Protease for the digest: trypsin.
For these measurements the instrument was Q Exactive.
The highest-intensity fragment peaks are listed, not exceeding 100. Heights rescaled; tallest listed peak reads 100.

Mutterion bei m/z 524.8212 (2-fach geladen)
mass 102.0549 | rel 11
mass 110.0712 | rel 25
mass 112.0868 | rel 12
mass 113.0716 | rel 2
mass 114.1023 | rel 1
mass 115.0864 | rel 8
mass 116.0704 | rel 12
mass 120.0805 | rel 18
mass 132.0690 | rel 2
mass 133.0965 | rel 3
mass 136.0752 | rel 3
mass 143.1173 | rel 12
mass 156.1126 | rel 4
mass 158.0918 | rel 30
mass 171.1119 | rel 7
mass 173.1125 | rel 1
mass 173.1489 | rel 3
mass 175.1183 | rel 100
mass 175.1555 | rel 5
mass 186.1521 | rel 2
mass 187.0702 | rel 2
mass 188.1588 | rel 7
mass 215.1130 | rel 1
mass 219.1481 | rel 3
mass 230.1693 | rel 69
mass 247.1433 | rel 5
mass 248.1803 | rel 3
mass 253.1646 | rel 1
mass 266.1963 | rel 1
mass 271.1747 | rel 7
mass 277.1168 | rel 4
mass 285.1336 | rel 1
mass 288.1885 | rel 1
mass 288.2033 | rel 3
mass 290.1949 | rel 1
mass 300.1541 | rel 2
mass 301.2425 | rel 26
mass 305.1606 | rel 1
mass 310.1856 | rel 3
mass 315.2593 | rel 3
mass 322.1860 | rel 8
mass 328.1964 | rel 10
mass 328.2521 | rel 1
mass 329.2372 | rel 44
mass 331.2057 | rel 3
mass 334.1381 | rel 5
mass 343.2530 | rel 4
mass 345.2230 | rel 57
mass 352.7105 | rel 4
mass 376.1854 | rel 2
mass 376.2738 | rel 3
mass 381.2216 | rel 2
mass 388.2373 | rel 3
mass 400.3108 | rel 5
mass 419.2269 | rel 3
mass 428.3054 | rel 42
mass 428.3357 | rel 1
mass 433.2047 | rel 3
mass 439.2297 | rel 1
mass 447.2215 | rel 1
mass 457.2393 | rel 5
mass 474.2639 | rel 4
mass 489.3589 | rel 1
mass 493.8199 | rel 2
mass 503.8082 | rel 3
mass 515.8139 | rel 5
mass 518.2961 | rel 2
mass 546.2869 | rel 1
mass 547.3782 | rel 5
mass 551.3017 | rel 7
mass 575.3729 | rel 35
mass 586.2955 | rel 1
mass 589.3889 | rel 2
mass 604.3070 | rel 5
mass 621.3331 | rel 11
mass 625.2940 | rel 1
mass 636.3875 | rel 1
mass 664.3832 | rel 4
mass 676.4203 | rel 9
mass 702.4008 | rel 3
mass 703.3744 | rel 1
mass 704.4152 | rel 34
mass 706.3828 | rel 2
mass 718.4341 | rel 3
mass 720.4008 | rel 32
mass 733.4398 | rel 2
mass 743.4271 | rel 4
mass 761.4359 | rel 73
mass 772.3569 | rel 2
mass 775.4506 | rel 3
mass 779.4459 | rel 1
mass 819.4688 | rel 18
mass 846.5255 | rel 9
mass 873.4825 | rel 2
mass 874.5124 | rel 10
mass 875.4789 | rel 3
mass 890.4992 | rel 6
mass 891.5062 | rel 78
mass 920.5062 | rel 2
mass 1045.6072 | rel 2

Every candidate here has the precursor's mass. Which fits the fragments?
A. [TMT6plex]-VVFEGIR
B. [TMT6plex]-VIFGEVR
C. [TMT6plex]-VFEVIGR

Pick A, [TMT6plex]-VVFEGIR. Count the b and y ions that match: 12 for A, 6 for B and 6 for C.

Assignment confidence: confident, 99%
Peak identities: immonium E (102.0549), immonium R-NH3 (112.0868), immonium F (120.0805), internal GI-CO (143.1173), y1-NH3 (158.0918), internal GI (171.1119), y1 (175.1183), internal EG (187.0702), internal VF-CO (219.1481), whole tag (230.1693), internal VF (247.1433), y2-NH3 (271.1747), internal FE (277.1168), y2 (288.2033), internal EGI (300.1541), a1 (301.2425), y3-NH3 (328.1964), b1 (329.2372), internal FEG (334.1381), y3 (345.2230), internal VFE (376.1854), a2 (400.3108), b2 (428.3054), internal VFEG (433.2047), internal FEGI (447.2215), y4-NH3 (457.2393), y4 (474.2639), precursor-H2O 2+ (515.8139), a3 (547.3782), b3 (575.3729), y5-NH3 (604.3070), y5 (621.3331), a4 (676.4203), y6-NH3 (703.3744), b4 (704.4152), y6 (720.4008), a5 (733.4398), b5-H2O (743.4271), b5 (761.4359), a6 (846.5255), b6 (874.5124)